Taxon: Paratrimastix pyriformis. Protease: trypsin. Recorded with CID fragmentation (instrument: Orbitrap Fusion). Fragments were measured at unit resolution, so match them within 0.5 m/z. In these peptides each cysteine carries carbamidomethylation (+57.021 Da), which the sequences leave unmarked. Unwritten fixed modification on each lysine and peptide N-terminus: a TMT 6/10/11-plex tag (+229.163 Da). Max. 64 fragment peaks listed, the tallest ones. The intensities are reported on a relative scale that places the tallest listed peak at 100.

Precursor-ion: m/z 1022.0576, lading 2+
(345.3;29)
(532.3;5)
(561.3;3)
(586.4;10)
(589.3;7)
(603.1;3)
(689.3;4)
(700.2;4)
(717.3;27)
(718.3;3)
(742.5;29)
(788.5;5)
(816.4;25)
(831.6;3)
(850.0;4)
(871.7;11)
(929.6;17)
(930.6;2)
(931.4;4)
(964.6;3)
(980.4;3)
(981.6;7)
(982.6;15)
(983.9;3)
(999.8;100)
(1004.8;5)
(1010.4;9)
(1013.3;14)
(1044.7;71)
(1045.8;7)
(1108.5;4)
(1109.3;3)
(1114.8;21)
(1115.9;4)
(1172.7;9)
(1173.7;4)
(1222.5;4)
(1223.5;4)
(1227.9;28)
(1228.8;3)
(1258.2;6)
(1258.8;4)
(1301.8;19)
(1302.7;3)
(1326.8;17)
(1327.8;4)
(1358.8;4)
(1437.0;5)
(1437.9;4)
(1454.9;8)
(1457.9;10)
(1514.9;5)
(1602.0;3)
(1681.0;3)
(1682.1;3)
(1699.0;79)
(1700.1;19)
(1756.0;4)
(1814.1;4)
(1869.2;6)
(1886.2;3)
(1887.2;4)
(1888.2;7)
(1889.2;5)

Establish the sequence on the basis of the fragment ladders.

A neutral mass of 2042.101 Da follows from the precursor at m/z 1022.0576 with charge 2+.

y ions read from the C-terminal end; the starting point is water plus a proton (19.018):
y? 586.4: +567.4 = a stretch of undetermined residues
y? 742.5: +156.1 = possibly R, or G + V (order not shown)
y? 871.7: +129.2 = E
y? 999.8: +128.1 = Q
y? 1114.8: +115.0 = D
y? 1227.9: +113.1 = L/I
y? 1326.8: +98.9 = V
y? 1454.9: +128.1 = Q
y? 1602.0: +147.1 = F
y? 1699.0: +97.0 = P
Difference between MH+ and the last y ion: 344.1 = D with the terminal +229.16

b series, reading in from the N-terminus, initial value a proton (1.007):
b1 345.3: +344.3 = D with the terminal +229.16
b3 589.3: +244.0 = possibly D + E, or F + P, or L/I + M, or M(+15.99) + P (order not shown)
b4 717.3: +128.0 = Q
b5 816.4: +99.1 = V
b6 929.6: +113.2 = L/I
b7 1044.7: +115.1 = D
b8 1172.7: +128.0 = Q
b9 1301.8: +129.1 = E
b10 1358.8: +57.0 = G
b11 1457.9: +99.1 = V
b12 1514.9: +57.0 = G
b14 1756.0: +241.1 = possibly L/I + Q (order not shown)
b15 1869.2: +113.2 = L/I
End of the b ladder to MH+ - H2O: 155.9 = R

Reading, N- to C-terminus: DPFQVLDQEGVG[241.1]LR (unresolved stretches are given as masses). Mass does not tell L from I, so L stands for either.

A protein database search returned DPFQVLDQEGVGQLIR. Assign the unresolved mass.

QL weighs 241.143, for the gap of 241.1.
Its calculated mass is 2042.100 Da, and the precursor gives 2042.101.

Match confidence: 99%
Annotated peaks:
- y9, 999.8
- y15, 1699.0
- b7, 1044.7
- y7, 742.5
- b1, 345.3
- y11, 1227.9
- b4, 717.3
- b5, 816.4
- y10, 1114.8
- y15 M+1, 1700.1
- b9, 1301.8
- b6, 929.6
- y12, 1326.8
- y9-NH3, 982.6
- precursor-H2O++, 1013.3
- y8, 871.7
- b11, 1457.9
- y5, 586.4
- b8, 1172.7
- y13, 1454.9
- b7 M+1, 1045.8
- y9-H2O, 981.6
- b3, 589.3
- b15, 1869.2
- a5, 788.5
- b12, 1514.9
- y13-H2O, 1437.0
- y10 M+1, 1115.9
- y12 M+1, 1327.8
- y15++, 850.0
- b10, 1358.8
- a4, 689.3
- b8 M+1, 1173.7
- b14, 1756.0
- y11 M+1, 1228.8
- b9 M+1, 1302.7
- a3, 561.3
- b4 M+1, 718.3
- y14, 1602.0
- y15-H2O M+1, 1682.1
- y15-H2O, 1681.0
- b6 M+1, 930.6